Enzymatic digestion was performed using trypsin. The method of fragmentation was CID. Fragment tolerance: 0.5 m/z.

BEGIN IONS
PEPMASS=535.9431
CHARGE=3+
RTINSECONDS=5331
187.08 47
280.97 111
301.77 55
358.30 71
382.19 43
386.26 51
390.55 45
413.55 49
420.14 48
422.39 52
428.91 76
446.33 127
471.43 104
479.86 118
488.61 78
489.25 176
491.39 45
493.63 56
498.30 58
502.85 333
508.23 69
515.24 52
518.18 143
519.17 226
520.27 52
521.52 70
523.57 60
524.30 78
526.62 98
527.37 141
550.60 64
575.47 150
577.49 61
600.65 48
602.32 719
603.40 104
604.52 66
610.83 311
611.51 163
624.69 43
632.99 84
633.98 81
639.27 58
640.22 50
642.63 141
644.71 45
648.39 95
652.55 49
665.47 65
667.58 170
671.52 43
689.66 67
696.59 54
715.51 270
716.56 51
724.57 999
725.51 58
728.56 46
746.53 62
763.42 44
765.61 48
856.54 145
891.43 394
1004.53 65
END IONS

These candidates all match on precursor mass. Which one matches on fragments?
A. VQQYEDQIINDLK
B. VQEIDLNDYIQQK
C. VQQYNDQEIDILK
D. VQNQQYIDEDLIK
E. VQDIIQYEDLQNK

The answer is A. Count the b and y ions that match: 13 for A, 1 for B, 5 for C, 4 for D and 4 for E.

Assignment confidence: very high
Assigned peaks: b(6)^2 382.19 | y(7)^2 422.39 | b(7)^2 446.33 | y(8)^2 479.86 | y(4) 489.25 | b(8)^2 502.85 | b(4) 519.17 | b(4)+i 520.27 | y(5) 602.32 | y(5)+i 603.40 | b(5) 648.39 | y(6) 715.51 | y(6)+i 716.56 | b(6) 763.42 | b(7) 891.43 | b(8) 1004.53